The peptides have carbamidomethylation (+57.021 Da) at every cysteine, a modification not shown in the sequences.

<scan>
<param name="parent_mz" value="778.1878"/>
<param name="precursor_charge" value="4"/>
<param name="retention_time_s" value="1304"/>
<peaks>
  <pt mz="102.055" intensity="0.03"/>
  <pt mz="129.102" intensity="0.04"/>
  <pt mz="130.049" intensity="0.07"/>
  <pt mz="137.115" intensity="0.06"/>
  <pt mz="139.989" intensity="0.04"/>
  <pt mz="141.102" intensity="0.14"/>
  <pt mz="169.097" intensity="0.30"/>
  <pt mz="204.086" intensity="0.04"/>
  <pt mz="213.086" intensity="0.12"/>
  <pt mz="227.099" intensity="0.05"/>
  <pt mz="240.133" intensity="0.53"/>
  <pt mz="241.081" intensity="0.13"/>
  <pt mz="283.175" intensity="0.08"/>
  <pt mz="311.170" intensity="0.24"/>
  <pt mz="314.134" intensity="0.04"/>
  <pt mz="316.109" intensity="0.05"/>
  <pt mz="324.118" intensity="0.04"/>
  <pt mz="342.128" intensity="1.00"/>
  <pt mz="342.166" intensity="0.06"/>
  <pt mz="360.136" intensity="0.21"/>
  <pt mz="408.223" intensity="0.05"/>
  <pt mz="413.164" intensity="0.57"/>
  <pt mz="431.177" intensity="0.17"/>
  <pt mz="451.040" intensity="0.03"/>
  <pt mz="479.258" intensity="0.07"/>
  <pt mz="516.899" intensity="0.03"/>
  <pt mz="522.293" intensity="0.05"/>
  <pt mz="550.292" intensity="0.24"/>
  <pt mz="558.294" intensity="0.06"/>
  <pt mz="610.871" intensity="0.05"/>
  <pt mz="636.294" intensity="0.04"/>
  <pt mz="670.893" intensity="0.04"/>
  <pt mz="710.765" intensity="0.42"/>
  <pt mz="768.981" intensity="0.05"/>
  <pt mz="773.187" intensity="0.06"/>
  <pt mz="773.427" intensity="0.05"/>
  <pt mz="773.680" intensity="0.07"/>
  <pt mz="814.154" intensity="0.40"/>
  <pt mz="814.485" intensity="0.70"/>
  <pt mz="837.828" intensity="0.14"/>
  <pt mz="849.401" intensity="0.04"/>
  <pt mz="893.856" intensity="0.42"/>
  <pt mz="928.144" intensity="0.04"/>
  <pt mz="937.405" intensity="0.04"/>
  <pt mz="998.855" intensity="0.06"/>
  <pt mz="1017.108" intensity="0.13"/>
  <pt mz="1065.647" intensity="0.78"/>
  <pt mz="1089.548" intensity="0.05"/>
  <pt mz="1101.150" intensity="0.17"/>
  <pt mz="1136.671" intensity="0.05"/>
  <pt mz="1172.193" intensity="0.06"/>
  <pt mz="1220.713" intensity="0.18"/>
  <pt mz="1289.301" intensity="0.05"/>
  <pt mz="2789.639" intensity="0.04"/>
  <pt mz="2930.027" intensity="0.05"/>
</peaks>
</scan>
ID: [Acetyl]-SETAPAAPAAAPPAEKAPVKKKAAKKAGGTPR (90%)
Precursor error: -6.0 ppm
Explained intensity: 82%
Bonds covered: 13 of 31
Taxon: Homo sapiens
Observed mass: 3108.722 Da
Residues whose order the peaks leave open: E2-T3, P5-A6, P13-A17, P18-A24, A27-R32
Ions assigned:
  558.294 y6
  814.485 y8 +KK
  768.981 y15++
  1017.108 y20++
  1065.647 y21++ +P
  710.765 y21+++
  1101.150 y22++ +A
  1136.671 y23++ +A
  1172.193 y24++ +A
  1220.713 y25++ +P
  814.154 y25+++
  837.828 y26+++ +A
  893.856 y28+++ +PA
  130.049 b1 +[Acetyl]-S
  360.136 b3 +ET
  431.177 b4 +A
  241.081 b2-H2O
  342.128 b3-H2O
  413.164 b4-H2O
  102.055 a1
  773.680 precursor-H2O++++
  141.102 AP-CO internal
  169.097 AP internal
  240.133 APA internal
  311.170 APAA internal
  408.223 PAAPA internal
  479.258 PAAPAA internal

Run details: Sample: Homo sapiens. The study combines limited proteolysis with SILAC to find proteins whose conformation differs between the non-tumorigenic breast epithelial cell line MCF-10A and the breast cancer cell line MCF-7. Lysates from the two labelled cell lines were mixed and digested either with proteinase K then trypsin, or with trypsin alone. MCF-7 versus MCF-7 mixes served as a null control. The sample: material: cell lysate; method: SILAC, Q Exactive; silac pair: MCF-10A vs MCF-7. The peptides result from digestion with trypsin. The technique used to fragment the peptides was HCD.